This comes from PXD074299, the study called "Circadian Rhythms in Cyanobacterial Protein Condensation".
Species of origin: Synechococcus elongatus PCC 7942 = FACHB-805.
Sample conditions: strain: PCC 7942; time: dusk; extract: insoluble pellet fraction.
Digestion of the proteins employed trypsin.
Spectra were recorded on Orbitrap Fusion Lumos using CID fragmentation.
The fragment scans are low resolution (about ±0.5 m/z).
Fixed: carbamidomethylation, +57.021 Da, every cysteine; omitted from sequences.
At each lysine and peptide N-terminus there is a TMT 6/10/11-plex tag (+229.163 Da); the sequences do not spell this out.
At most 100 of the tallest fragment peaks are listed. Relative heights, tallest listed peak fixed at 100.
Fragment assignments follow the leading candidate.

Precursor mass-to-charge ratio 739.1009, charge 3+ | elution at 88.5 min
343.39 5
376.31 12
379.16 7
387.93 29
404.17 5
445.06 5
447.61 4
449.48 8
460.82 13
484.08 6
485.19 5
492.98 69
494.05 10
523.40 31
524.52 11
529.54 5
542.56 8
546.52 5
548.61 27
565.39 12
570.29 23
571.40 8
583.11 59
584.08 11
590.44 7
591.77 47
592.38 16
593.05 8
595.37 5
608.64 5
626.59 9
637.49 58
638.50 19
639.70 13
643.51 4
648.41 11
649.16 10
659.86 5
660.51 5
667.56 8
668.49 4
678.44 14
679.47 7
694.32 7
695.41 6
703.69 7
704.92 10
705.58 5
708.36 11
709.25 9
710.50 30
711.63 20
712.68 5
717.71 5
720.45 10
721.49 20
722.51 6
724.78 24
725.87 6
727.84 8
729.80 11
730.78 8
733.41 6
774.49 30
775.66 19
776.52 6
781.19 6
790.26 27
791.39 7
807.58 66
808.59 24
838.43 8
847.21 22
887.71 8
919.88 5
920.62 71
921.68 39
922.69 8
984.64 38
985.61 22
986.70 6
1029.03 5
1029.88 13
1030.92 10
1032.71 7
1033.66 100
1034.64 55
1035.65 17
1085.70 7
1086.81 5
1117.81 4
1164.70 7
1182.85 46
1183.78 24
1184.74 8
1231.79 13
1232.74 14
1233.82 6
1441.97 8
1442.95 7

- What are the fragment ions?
  - 376.31: y1
- 523.40: y2
- 637.49: y3
- 774.49: y4
- 387.93: y4++
- 887.71: y5
- 984.64: y6
- 492.98: y6++
- 1085.70: y7
- 1182.85: y8
- 591.77: y8++
- 648.41: y9++
- 704.92: y10++
- 565.39: b3
- 678.44: b4
- 807.58: b5
- 1033.66: b7
- 1231.79: b9
- 1441.97: b11
- 721.49: b11++
- 790.26: b12++
- 847.21: b13++
- 1164.70: y8-H2O
- 660.51: b4-H2O
- 920.62: b6 or b14++
- 524.52: y2 iso1
- 638.50: y3 iso1
- 679.47: b4 iso1
- 775.66: y4 iso1
- 808.59: b5 iso1
- 985.61: y6 iso1
- 1034.64: b7 iso1
- 1086.81: y7 iso1
- 1183.78: y8 iso1
- 1442.95: b11 iso1

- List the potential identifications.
  ATYLELLPTPLHNFK (99%)

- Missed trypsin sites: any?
  Missed sites: 0.